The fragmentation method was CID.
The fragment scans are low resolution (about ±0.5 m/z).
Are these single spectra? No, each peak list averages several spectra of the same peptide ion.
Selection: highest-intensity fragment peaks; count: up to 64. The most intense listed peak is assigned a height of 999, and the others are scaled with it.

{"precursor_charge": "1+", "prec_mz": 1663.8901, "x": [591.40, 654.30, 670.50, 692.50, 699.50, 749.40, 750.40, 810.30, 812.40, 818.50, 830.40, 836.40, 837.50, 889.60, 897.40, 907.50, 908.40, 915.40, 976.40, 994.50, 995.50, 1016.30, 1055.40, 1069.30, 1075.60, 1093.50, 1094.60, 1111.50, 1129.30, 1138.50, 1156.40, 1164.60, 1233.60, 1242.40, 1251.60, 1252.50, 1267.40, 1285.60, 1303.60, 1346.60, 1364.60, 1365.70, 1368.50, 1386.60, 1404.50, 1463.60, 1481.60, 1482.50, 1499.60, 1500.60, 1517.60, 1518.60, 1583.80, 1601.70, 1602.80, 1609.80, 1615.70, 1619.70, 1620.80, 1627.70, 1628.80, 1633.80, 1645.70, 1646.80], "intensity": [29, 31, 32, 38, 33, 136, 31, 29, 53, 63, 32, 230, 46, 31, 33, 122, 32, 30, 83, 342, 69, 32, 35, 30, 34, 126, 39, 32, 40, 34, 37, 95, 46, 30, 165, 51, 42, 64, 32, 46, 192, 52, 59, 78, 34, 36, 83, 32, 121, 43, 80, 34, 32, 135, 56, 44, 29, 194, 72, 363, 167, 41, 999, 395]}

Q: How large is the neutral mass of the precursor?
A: The expression (m/z − 1.00728) × 1 evaluates to 1662.883 Da.

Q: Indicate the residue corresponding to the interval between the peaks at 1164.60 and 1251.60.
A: The peaks are 87.00 apart, matching serine (S) with residue mass 87.03.

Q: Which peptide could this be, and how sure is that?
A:
1) WLLSAVSASGTTETLK - 99%

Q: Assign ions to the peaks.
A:
  749.40 y7
  750.40 y7+i
  836.40 y8
  837.50 y8+i
  907.50 y9
  908.40 y9+i
  976.40 y10-H2O
  994.50 y10
  995.50 y10+i
  1093.50 y11
  1094.60 y11+i
  1164.60 y12
  1251.60 y13
  1252.50 y13+i
  1285.60 b13-H2O
  1364.60 y14
  1365.70 y14+i
  1499.60 b15-H2O
  1500.60 b15-H2O+i
  1645.70 parent-H2O

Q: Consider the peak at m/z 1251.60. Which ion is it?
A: The peak at m/z 1251.60 is y13: the last 13 residues (SAVSASGTTETLK), charge 1+.